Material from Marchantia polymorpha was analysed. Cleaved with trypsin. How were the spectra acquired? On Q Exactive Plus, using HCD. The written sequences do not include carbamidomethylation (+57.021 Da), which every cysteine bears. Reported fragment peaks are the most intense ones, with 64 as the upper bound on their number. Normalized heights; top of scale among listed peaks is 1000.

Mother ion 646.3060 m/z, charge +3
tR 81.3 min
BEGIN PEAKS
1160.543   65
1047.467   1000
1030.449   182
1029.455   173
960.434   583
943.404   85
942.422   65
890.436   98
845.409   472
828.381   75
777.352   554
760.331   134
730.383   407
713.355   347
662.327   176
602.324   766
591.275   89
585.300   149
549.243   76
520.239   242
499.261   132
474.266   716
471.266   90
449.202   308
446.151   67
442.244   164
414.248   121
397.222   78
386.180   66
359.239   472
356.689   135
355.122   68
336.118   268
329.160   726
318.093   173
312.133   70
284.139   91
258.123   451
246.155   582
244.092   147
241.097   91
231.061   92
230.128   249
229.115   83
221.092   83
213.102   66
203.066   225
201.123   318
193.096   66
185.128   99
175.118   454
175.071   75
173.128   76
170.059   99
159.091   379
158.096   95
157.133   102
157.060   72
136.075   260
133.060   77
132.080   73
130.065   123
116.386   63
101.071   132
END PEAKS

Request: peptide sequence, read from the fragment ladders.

Precursor neutral mass is 1935.896 Da (m/z 646.3060, charge state 3+).

y series | from C-terminus | start H2O + H+ (19.018):
y1 175.118: +156.100 = R
y2 246.155: +71.037 = A
y3 359.239: +113.084 = L/I
y4 474.266: +115.027 = D
y5 602.324: +128.058 = Q
y6 730.383: +128.059 = Q
y7 845.409: +115.026 = D
y8 960.434: +115.025 = D
y9 1047.467: +87.033 = S
y10 1160.543: +113.076 = L/I
Interval from the last y ion to the full peptide (MH+): 776.36 = a stretch of undetermined residues

b series, N-terminal end first, starting from the mass of a proton (1.007):
b2 258.123: +257.116 = a gap (could be A + W, or E + Q, in either order)
b3 329.160: +71.037 = A
b4 442.244: +113.084 = L/I
b5 499.261: +57.017 = G
b6 662.327: +163.066 = Y
b7 777.352: +115.025 = D
b8 890.436: +113.084 = L/I

Result: {257.116}ALGYDLSDDQQDLAR, incomplete where a mass is shown. L = Leu or Ile.

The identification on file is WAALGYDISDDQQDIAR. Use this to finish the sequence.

257.116: WA, 257.116 by calculation
The peptide's calculated mass is 1935.896 Da.

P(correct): 99%
Assigned peaks: {"175.118": "y1", "246.155": "y2", "359.239": "y3", "474.266": "y4", "602.324": "y5", "730.383": "y6", "845.409": "y7", "960.434": "y8", "1047.467": "y9", "1160.543": "y10", "258.123": "b2", "329.160": "b3", "442.244": "b4", "499.261": "b5", "662.327": "b6", "777.352": "b7", "890.436": "b8", "585.300": "y5-NH3", "713.355": "y6-NH3", "356.689": "y6-H2O++", "828.381": "y7-NH3", "942.422": "y8-H2O", "943.404": "y8-NH3", "1029.455": "y9-H2O", "1030.449": "y9-NH3", "230.128": "a2", "414.248": "a4", "471.266": "a5", "157.133": "int(AL-CO)", "173.128": "int(IS-CO)", "175.071": "int(SD-CO)", "185.128": "int(AL)", "193.096": "int(GY-CO)", "201.123": "int(IS)", "203.066": "int(SD)", "221.092": "int(GY)", "231.061": "int(DD)", "244.092": "int(DQ)", "318.093": "int(SDD)", "336.118": "int(GYD)", "446.151": "int(SDDQ)", "449.202": "int(LGYD)", "101.071": "immonium Q", "136.075": "immonium Y", "159.091": "immonium W"}